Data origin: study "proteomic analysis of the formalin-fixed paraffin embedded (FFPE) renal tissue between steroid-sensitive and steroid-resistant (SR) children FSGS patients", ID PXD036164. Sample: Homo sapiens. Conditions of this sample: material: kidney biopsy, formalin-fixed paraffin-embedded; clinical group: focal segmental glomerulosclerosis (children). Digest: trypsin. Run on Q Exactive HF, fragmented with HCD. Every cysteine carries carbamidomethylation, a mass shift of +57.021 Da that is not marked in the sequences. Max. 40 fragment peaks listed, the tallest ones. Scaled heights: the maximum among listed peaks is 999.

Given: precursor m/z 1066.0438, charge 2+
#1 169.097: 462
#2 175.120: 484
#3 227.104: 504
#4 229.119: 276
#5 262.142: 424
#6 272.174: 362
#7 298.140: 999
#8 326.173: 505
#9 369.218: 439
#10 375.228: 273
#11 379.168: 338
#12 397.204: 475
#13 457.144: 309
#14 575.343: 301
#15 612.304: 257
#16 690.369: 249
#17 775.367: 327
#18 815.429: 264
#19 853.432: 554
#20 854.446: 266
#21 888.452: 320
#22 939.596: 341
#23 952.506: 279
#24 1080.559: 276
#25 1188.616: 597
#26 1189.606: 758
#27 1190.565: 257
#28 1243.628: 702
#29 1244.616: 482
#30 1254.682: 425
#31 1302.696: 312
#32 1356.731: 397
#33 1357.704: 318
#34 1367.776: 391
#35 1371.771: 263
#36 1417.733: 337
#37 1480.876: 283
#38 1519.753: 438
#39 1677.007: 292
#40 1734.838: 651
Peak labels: 262.142 y2 +KN(+0.98) | 375.228 y3 +L | 575.343 y5 +SI | 690.369 y6 +D | 853.432 y7 +Y | 952.506 y8 +V | 1080.559 y9 +Q | 1243.628 y10 +Y | 1356.731 y11 +I | 1519.753 y12 +Y | 1734.838 y14 +SQ | 169.097 b2 +AP | 298.140 b3 +E | 397.204 b4 +V | 612.304 b6 +SQ | 775.367 b7 +Y | 888.452 b8 +I | 815.429 y13-H2O²⁺ | 369.218 a4 | 227.104 internal PE | 229.119 internal EV | 326.173 internal PEV
Candidates:
1. APEVSQYIYQVYDSILKN(+0.98) 0.99
PTMs: deamidation on N18
Calculated monoisotopic mass: 2130.0521 Da
Precursor mass error: +9.8 ppm
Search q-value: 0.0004
Protein match: AP-2 complex subunit beta (AP2B1, P63010)
Position in protein: 920-937
Organism: Homo sapiens
Order not fixed by the main ion series: A1-P2, S5-Q6, S14-I15, K17-N18